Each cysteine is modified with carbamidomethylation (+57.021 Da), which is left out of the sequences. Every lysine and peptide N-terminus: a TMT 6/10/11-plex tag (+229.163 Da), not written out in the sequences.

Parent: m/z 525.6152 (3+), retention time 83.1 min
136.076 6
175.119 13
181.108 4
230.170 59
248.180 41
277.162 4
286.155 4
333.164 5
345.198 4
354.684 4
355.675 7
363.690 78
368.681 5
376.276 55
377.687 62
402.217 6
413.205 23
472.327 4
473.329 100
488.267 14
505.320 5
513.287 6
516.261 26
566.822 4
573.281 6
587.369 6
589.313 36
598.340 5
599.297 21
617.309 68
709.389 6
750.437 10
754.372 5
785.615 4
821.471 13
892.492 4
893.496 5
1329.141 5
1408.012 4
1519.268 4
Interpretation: DGNTHAYNPK [secure]
PTMs: only the fixed ones
Intensity explained: 70%
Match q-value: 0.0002
Source protein: Microtubule-associated tumor suppressor 1 (MTUS1, Q9ULD2)
Organism: Homo sapiens
Residues the ladder does not order: none
Peak identities:
376.276 y1
473.329 y2
587.369 y3
750.437 y4
821.471 y5
345.198 b1
402.217 b2
516.261 b3
617.309 b4
754.372 b5
377.687 b5(2+)
413.205 b6(2+)
599.297 b4-18
368.681 b5-18(2+)
488.267 a3
589.313 a4
136.076 imm(Y)
230.170 whole tag

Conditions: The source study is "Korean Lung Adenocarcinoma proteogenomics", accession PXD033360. Sample origin: Homo sapiens. The sample: material: lung tissue; clinical group: never-smoker lung adenocarcinoma without EGFR or ALK alteration; extract: tryptic peptides, high-pH reversed-phase fraction, global proteome; fraction: 10. Protein digestion was performed with trypsin. These are HCD spectra acquired on Q Exactive.